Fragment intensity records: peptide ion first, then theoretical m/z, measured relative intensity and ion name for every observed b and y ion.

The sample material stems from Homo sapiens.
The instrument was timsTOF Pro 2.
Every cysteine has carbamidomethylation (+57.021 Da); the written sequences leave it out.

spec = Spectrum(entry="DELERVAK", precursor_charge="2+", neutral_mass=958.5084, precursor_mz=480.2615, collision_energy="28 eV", data={245.077: (55, "b2"), 317.218: (27, "y3"), 358.161: (27, "b3"), 473.319: (30, "y4"), 487.203: (10, "b4"), 602.362: (93, "y5"), 643.305: (56, "b5"), 715.446: (100, "y6"), 742.373: (33, "b6"), 813.410: (13, "b7"), 844.489: (17, "y7")})

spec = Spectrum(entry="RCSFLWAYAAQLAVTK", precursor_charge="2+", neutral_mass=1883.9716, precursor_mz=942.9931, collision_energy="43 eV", data={531.350: (99, "y5"), 664.324: (74, "b5"), 801.483: (66, "y8"), 850.403: (86, "b6"), 921.440: (100, "b7"), 1226.578: (62, "b10")})

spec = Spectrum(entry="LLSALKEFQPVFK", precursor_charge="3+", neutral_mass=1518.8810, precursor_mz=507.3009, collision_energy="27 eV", data={385.245: (42, "b4"), 393.250: (33, "y3"), 490.302: (35, "y4"), 511.787: (45, "y8++"), 568.329: (67, "y9++"), 647.364: (100, "y11++"), 703.906: (53, "y12++"), 765.429: (47, "y6"), 894.472: (63, "y7"), 1022.567: (20, "y8")})

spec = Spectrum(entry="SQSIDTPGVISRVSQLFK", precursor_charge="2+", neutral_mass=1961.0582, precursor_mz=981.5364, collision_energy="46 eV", data={294.181: (100, "y2"), 407.265: (63, "y3"), 416.214: (49, "b4"), 531.241: (70, "b5"), 632.289: (44, "b6"), 1176.710: (88, "y10"), 1233.731: (26, "y11"), 1241.648: (96, "b12"), 1330.784: (59, "y12")})